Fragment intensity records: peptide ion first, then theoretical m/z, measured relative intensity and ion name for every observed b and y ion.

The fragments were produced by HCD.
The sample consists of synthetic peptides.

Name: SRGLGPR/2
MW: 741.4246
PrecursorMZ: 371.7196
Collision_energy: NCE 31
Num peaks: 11
175.119 100 y1
244.140 14 b2
272.172 7 y2
301.162 9 b3
328.204 7 y6^2+
329.193 19 y3
414.246 17 b4
442.277 8 y4
471.267 59 b5
499.299 82 y5
568.320 12 b6

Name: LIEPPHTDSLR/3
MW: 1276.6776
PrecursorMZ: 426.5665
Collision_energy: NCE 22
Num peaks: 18
175.119 2 y1
227.175 23 b2
288.203 1 y2
344.195 1 b6^2+
356.218 2 b3
364.688 6 y6^2+
375.235 4 y3
413.214 20 y7^2+
461.741 100 y8^2+
490.262 3 y4
495.748 1 b9^2+
526.262 33 y9^2+
550.324 1 b5
582.804 11 y10^2+
591.310 7 y5
728.369 4 y6
825.421 11 y7
922.474 3 y8

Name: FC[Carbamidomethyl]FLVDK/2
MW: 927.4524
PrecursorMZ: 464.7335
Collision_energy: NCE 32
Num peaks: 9
147.113 32 y1
262.140 70 y2
308.106 67 b2
361.208 57 y3
391.199 6 y6^2+
455.175 11 b3
474.292 30 y4
621.361 100 y5
781.391 73 y6

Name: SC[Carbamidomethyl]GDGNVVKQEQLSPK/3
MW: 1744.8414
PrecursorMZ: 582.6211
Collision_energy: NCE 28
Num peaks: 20
147.113 5 y1
244.166 8 y2
248.070 20 b2
305.091 1 b3
331.198 4 y3
420.118 1 b4
459.211 1 b9^2+
479.272 3 y8^2+
528.806 3 y9^2+
572.340 2 y5
663.872 9 y12^2+
690.251 2 b7
701.383 2 y6
721.386 8 y13^2+
749.897 100 y14^2+
829.441 5 y7
829.912 6 y15^2+
917.415 2 b9
957.536 4 y8
1056.605 2 y9

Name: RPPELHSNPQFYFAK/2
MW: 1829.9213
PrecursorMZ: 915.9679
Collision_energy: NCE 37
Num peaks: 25
147.113 14 y1
218.150 22 y2
254.161 4 b2
365.218 21 y3
409.219 6 b7^2+
466.241 55 b8^2+
480.257 11 b4
514.767 31 b9^2+
528.282 14 y4
578.797 100 b10^2+
593.341 10 b5
652.331 47 b11^2+
675.350 8 y5
676.343 1 y11^2+
730.399 19 b6
733.862 13 b12^2+
807.397 3 b13^2+
817.432 11 b7
900.461 9 y7
931.474 59 b8
1028.527 4 b9
1101.536 2 y9
1156.586 12 b10
1303.654 7 b11
1466.718 2 b12

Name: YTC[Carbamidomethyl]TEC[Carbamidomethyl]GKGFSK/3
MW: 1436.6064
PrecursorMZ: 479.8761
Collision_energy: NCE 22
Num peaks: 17
147.113 1 y1
234.145 1 y2
265.118 17 b2
312.179 1 y6^2+
392.195 3 y7^2+
425.149 1 b3
438.235 1 y4
456.716 2 y8^2+
507.240 13 y9^2+
526.197 1 b4
587.255 100 y10^2+
623.351 1 y6
637.779 49 y11^2+
646.258 1 b11^2+
783.382 2 y7
912.424 1 y8
1013.472 1 y9

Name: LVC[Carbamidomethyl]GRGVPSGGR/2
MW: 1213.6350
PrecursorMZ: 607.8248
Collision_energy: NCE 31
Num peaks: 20
175.119 51 y1
213.160 30 b2
289.162 7 y3
373.190 12 b3
376.194 6 y4
393.222 8 y8^2+
421.733 22 y9^2+
473.247 100 y5
492.258 9 b10^2+
501.749 18 y10^2+
551.283 17 y11^2+
572.315 15 y6
586.313 48 b5
629.337 61 y7
643.334 7 b6
742.403 68 b7
926.488 11 b9
983.509 6 b10
1002.490 6 y10
1040.531 33 b11

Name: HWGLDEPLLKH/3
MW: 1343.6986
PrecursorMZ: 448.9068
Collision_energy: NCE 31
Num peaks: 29
156.077 100 y1
199.132 1 y3^2+
247.629 1 b4^2+
255.674 1 y4^2+
284.172 26 y2
304.200 85 y5^2+
305.143 2 b5^2+
324.146 54 b2
368.721 1 y6^2+
369.664 1 b6^2+
381.167 24 b3
397.256 30 y3
418.190 1 b7^2+
426.235 2 y7^2+
482.777 1 y8^2+
494.251 30 b4
510.340 23 y4
511.287 3 y9^2+
595.322 1 b10^2+
604.327 2 y10^2+
607.393 35 y5
609.278 71 b5
736.435 1 y6
738.321 35 b6
851.462 2 y7
948.457 2 b8
964.546 1 y8
1021.568 1 y9
1061.542 1 b9

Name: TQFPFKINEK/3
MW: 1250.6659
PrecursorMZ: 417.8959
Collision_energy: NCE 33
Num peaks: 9
147.113 76 y1
230.114 41 b2
390.198 34 y3
438.253 100 y7^2+
503.282 57 y4
511.787 17 y8^2+
631.377 60 y5
778.446 67 y6
875.499 55 y7

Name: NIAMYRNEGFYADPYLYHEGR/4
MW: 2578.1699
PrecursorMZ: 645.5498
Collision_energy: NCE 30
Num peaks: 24
175.119 5 y1
228.134 34 b2
232.140 10 y2
249.625 9 y4^2+
299.171 14 b3
331.156 5 y5^2+
361.183 12 y3
387.698 8 y6^2+
469.230 6 y7^2+
498.242 27 y4
517.756 100 y8^2+
575.270 13 y9^2+
610.788 7 y10^2+
661.305 50 y5
692.320 7 y11^2+
717.329 7 y17^3+
761.009 4 y18^3+
774.389 38 y6
784.688 17 y19^3+
937.453 17 y7
1034.505 52 y8
1049.483 2 b9
1149.532 11 y9
1220.569 7 y10

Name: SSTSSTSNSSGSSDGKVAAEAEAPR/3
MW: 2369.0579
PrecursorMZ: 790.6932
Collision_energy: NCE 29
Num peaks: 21
175.071 28 b2
175.119 6 y1
272.172 9 y2
343.209 14 y3
363.151 5 b4
543.289 16 y5
549.799 9 y11^2+
650.828 7 y13^2+
672.331 11 y6
722.855 16 y15^2+
743.368 30 y7
766.371 28 y16^2+
809.887 26 y17^2+
814.405 37 y8
866.908 51 y18^2+
910.424 48 y19^2+
913.474 22 y9
960.948 90 y20^2+
1004.464 100 y21^2+
1047.980 25 y22^2+
1098.504 24 y23^2+

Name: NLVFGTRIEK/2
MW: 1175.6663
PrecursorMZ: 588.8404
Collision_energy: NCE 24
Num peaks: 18
147.113 7 y1
228.134 45 b2
276.155 3 y2
327.203 45 b3
389.239 1 y3
425.743 3 y7^2+
474.271 4 b4
475.277 30 y8^2+
515.788 1 b9^2+
531.819 7 y9^2+
545.341 2 y4
646.388 3 y5
703.410 29 y6
788.441 2 b7
850.478 100 y7
901.525 4 b8
949.547 52 y8
1030.568 9 b9